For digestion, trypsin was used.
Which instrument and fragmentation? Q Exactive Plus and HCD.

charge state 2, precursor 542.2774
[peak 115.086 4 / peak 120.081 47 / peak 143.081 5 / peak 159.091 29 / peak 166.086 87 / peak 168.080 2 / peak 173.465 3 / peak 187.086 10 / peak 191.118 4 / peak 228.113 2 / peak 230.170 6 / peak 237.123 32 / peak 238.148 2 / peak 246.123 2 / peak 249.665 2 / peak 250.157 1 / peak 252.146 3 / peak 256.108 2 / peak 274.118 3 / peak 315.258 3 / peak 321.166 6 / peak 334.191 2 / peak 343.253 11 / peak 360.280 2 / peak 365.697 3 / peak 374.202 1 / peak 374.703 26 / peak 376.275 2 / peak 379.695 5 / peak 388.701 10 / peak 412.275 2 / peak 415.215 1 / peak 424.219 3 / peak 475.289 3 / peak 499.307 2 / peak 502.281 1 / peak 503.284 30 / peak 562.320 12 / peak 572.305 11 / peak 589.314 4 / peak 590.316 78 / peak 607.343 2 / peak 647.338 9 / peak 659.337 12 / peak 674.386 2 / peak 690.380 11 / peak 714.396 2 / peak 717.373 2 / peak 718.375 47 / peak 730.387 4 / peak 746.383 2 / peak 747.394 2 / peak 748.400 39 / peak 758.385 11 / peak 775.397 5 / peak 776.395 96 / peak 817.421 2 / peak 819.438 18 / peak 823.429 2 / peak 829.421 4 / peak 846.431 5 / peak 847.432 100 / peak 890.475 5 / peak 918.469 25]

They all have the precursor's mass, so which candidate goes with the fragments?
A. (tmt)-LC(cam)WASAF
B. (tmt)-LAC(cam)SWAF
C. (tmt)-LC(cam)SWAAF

C

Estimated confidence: 99%
Annotation:
m/z 115.09: internal-AA-CO
m/z 120.08: immonium F
m/z 143.08: internal-AA
m/z 159.09: immonium W
m/z 166.09: y1
m/z 230.17: cleaved tag
m/z 237.12: y2
m/z 246.12: internal-SW-CO
m/z 256.11: internal-SW-H2O
m/z 274.12: internal-SW
m/z 315.26: a1
m/z 343.25: b1
m/z 475.29: a2
m/z 503.28: b2
m/z 562.32: a3
m/z 572.31: b3-H2O
m/z 590.32: b3
m/z 748.40: a4
m/z 758.39: b4-H2O
m/z 776.40: b4
m/z 819.44: a5
m/z 829.42: b5-H2O
m/z 847.43: b5
m/z 890.48: a6
m/z 918.47: b6